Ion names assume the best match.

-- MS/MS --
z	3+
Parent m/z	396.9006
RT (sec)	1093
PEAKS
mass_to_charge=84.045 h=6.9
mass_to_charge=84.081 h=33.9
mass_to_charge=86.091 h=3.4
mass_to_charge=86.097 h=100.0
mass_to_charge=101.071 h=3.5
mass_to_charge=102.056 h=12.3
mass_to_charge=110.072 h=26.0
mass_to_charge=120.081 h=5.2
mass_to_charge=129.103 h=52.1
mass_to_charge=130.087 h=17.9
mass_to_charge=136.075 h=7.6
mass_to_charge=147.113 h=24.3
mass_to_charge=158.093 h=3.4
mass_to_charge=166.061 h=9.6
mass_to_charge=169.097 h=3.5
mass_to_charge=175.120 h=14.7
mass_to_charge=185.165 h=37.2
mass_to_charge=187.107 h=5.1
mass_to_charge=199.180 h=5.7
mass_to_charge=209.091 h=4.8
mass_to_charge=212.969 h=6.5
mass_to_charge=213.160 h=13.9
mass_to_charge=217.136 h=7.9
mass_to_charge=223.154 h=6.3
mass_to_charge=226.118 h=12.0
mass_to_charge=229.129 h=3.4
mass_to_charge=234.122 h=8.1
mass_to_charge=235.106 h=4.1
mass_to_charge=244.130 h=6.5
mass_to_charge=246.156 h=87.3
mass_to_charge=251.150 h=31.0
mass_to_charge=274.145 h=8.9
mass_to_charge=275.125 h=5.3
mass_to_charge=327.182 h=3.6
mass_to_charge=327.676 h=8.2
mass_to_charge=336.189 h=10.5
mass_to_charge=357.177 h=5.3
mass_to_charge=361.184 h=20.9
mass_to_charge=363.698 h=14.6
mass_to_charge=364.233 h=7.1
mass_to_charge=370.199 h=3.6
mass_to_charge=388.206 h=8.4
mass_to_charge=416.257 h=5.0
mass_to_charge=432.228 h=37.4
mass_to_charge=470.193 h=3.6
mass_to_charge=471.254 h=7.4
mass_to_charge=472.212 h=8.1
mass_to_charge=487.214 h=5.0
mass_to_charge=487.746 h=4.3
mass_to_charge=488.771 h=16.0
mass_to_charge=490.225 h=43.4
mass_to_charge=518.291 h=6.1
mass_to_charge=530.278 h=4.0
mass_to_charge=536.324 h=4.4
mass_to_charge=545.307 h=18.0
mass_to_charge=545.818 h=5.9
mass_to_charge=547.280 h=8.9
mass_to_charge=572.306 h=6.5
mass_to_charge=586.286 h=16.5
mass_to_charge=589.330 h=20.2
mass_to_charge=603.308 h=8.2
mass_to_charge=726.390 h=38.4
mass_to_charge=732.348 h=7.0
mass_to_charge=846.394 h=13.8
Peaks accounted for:
- immonium L/I, 86.097
- y1-H2O, 129.103
- y7, 726.390
- y8²⁺, 432.228
- a2, 185.165
- immonium K-NH3, 84.081
- immonium H, 110.072
- y1, 147.113
- y6, 589.330
- y10²⁺, 545.307
- y1-NH3, 130.087
- y9²⁺, 488.771
- y7²⁺, 363.698
- b2, 213.160
- internal LHH, 388.206
- internal LLH, 364.233
- y6-NH3, 572.306
- y5, 518.291
Peptide: VLLHHAANSVK (confidence 0.99)
Mods: none | Calculated mass: 1187.6775 Da | Error: +2.1 ppm | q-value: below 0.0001 | Protein: Succinate-semialdehyde dehydrogenase (ALDH5A1, A0AAA9TXM1) | Order not shown by the fragments: A7-V10
Another precursor seems to contribute: VDKNEIEDAR/3 at m/z 396.87, with y1 175.120, y2 246.156, y3 361.184, y4 490.225, b5 586.286, y5 603.308, y6 732.348, y7 846.394

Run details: This one is from Bos taurus. Sample details: strain: German Holstein; material: kidney cortex and medulla; medium: total mixed ration, 15% crude protein. Digest: trypsin. Instrument used: Q Exactive HF.